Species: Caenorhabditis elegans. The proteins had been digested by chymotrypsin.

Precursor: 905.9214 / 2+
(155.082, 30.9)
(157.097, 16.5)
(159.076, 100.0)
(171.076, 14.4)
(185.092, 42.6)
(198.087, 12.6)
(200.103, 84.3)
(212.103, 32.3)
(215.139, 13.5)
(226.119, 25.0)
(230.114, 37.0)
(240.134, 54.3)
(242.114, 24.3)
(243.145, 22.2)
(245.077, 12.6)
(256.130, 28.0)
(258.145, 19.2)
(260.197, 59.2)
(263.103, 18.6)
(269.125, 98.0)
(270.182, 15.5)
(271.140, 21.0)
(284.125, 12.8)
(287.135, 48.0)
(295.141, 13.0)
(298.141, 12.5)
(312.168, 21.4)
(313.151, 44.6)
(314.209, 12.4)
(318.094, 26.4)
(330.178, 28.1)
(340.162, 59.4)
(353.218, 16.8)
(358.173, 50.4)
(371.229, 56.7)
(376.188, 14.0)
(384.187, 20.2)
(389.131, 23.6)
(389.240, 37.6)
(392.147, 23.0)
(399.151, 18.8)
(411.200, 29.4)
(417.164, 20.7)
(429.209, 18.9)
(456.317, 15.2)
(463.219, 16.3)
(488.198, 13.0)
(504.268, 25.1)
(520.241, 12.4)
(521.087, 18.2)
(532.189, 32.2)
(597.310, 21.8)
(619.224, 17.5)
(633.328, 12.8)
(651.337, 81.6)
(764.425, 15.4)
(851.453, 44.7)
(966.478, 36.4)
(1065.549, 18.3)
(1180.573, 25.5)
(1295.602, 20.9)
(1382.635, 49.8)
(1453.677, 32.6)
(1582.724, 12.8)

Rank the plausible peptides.
SAAGAASDDVDSIFDEKL - 99%

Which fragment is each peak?
y2 260.197
y3 389.240
y4 504.268
y5 651.337
y6 764.425
y7 851.453
y8 966.478
y9 1065.549
y10 1180.573
y11 1295.602
y12 1382.635
y13 1453.677
b2 159.076
b3 230.114
b4 287.135
b5 358.173
b6 429.209
y3-H2O 371.229
y5-H2O 633.328
b3-H2O 212.103
b4-H2O 269.125
b5-H2O 340.162
b6-H2O 411.200
a5 330.178
AAG internal 200.103
EK-H2O internal 240.134
DE internal 245.077
EK internal 258.145
FD internal 263.103
AAGA internal 271.140
SDD internal 318.094
IFD internal 376.188
ASDD internal 389.131
FDE internal 392.147
SDDV internal 417.164
DSIF internal 463.219
FDEK internal 520.241